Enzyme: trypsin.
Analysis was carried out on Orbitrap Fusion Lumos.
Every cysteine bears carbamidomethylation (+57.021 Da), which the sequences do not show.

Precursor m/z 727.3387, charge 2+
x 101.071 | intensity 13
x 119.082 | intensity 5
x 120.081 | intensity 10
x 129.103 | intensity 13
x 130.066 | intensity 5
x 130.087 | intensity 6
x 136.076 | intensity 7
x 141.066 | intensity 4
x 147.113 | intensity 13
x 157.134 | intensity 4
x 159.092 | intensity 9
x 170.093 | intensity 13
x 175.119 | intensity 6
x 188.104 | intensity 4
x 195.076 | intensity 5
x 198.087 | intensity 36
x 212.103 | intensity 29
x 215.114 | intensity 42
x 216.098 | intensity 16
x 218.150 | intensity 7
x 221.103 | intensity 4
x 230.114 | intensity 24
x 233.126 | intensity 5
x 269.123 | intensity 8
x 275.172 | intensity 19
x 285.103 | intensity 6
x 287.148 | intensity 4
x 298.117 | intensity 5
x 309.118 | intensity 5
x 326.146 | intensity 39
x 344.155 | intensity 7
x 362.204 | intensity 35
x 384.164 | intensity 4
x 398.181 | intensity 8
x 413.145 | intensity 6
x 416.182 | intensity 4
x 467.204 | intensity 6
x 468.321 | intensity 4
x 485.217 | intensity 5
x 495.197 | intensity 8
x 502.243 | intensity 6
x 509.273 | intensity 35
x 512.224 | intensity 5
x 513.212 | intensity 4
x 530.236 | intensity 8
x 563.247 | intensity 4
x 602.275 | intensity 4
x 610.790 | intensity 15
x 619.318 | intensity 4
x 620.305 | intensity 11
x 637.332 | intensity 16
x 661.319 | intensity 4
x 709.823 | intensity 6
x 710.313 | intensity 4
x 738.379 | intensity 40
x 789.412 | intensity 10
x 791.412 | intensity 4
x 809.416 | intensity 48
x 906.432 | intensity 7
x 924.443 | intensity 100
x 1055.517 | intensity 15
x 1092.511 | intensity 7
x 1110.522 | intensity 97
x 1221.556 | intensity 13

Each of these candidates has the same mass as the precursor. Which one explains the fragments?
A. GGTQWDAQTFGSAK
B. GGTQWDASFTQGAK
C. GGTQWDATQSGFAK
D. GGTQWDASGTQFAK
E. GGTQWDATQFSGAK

E: GGTQWDATQFSGAK.

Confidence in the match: firm, 99%
Peaks accounted for: immonium Q 101.071, immonium F 120.081, y1-18 129.103, y1-17 130.087, y1 147.113, immonium W 159.092, a3 188.104, b3-18 198.087, internal TQ-18 212.103, b3 216.098, y2 218.150, internal TQ 230.114, y3 275.172, b4-18 326.146, b4 344.155, y4 362.204, a5 502.243, y5 509.273, b5-18 512.224, b5-17 513.212, b5 530.236, y11-18^2 610.790, y6-18 619.318, y6-17 620.305, y6 637.332, y12-18^2 661.319, y7 738.379, y8-18 791.412, y8 809.416, y9-18 906.432, y9 924.443, y10-18 1092.511, y10 1110.522, y11-17 1221.556